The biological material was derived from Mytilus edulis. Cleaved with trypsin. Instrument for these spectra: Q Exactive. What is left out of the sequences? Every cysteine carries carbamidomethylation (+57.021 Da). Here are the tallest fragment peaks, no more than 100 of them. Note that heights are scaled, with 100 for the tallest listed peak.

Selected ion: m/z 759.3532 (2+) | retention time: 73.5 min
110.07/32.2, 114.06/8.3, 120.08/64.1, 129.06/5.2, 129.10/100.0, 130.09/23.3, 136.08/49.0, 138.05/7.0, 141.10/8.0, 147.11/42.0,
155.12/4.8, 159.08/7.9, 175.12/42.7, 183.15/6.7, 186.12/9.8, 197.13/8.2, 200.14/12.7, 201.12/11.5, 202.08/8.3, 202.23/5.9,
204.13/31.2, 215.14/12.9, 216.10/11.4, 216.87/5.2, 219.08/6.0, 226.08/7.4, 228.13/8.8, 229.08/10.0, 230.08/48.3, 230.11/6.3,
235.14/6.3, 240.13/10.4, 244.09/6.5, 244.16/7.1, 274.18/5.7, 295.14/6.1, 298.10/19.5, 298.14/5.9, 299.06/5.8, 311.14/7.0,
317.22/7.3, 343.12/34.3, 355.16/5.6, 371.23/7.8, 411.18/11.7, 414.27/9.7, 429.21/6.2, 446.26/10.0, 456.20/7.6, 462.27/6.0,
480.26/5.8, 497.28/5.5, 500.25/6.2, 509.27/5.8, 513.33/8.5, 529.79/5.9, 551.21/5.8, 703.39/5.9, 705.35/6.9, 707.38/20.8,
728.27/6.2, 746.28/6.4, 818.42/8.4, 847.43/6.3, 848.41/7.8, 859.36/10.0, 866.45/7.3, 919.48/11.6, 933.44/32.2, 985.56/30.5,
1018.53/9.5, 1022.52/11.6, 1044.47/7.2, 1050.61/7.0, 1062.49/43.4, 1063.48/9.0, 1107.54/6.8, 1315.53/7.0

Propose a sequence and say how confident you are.
(+42.01)-ADNIEDDEKEIGK (near certain)

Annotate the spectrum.
ion	m/z
y1-H2O	129.10
y9	1062.49
y1	147.11
b3	343.12
y8	933.44
y2	204.13
y1-NH3	130.09
y4	446.26
b2	229.08
y2-H2O	186.12
y7	818.42
b1	114.06
KEI internal	371.23
b4	456.20
y3	317.22
y9-H2O	1044.47
y6	703.39